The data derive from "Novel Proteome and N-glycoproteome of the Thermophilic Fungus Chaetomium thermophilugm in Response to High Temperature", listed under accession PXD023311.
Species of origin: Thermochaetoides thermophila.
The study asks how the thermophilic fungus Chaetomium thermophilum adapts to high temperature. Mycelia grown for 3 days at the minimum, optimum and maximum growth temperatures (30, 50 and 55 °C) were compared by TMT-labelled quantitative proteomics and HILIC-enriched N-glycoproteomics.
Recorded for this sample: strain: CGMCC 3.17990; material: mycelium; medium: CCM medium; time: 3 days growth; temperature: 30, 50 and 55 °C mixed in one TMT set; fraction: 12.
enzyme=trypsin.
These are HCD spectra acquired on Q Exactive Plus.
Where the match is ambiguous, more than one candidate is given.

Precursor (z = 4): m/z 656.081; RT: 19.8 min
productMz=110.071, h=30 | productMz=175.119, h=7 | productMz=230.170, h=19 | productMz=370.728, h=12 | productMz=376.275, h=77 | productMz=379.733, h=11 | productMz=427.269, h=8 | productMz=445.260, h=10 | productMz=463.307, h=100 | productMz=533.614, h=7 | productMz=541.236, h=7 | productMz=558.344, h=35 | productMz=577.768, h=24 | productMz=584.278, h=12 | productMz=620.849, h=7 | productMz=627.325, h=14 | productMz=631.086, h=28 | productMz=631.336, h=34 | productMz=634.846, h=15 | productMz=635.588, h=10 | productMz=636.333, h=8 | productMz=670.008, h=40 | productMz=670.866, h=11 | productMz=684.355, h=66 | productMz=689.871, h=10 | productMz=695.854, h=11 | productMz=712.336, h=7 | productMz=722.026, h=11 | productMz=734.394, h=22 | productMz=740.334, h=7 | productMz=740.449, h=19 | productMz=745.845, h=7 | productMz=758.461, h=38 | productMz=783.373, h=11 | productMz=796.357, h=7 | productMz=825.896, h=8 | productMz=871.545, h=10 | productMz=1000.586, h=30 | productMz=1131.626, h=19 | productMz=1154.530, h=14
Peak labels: 110.071 = Imm-H | 230.170 = intact tag | 376.275 = y1 | 445.260 = b3 | 463.307 = y2 | 541.236 = PGDRD internal | 558.344 = b4 | 577.768 = y8²⁺ | 634.846 = b10²⁺ | 670.008 = b17³⁺ | 734.394 = b12²⁺ | 740.449 = b6-H2O | 745.845 = y11²⁺ | 758.461 = b6 | 871.545 = b7 | 1000.586 = b8 | 1131.626 = b9 | 1154.530 = y8
Possible peptides: {"(+229.16)-AGSIVTIEMHAQPGDRDC(+47.98)SK(+229.16)": "fair"}